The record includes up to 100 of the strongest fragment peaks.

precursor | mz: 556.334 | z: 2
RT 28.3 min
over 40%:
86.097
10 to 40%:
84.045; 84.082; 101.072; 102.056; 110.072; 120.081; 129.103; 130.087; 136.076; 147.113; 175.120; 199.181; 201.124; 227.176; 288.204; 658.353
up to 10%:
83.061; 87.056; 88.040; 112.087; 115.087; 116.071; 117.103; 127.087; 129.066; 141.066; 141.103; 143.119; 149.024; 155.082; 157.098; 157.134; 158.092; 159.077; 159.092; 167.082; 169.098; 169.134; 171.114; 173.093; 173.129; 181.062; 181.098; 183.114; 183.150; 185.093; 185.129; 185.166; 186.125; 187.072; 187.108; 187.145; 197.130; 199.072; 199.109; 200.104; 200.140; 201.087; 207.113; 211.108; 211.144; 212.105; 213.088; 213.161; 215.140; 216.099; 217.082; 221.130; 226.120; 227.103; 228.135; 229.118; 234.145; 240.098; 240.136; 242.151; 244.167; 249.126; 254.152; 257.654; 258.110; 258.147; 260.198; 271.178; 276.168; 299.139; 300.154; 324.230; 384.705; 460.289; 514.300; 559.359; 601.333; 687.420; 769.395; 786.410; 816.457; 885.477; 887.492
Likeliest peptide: LLVQGSPELR (confidence 99%)
Chemical formula: C49H86N14O15
Share of listed intensity explained: 38%
Bonds covered: 7 of 9
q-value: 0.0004
Observed mass: 1110.653 Da
Stretches of unproven order: P7-E8
Peaks accounted for: {"84.045": "immonium E-H2O", "86.097": "immonium L/I", "101.072": "immonium Q", "102.056": "immonium E", "112.087": "immonium R-NH3", "158.092": "y1-NH3", "175.120": "y1", "199.181": "a2", "227.176": "b2", "271.178": "y2-NH3", "288.204": "y2", "384.705": "y7-H2O^2", "514.300": "y4", "601.333": "y5", "658.353": "y6", "786.410": "y7", "885.477": "y8"}

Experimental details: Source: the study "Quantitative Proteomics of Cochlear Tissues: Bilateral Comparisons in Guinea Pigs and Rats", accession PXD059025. The study's record names Rattus norvegicus and Cavia porcellus. Protein digestion was performed with trypsin. The mass spectrometer used was Q Exactive, with HCD as the fragmentation method.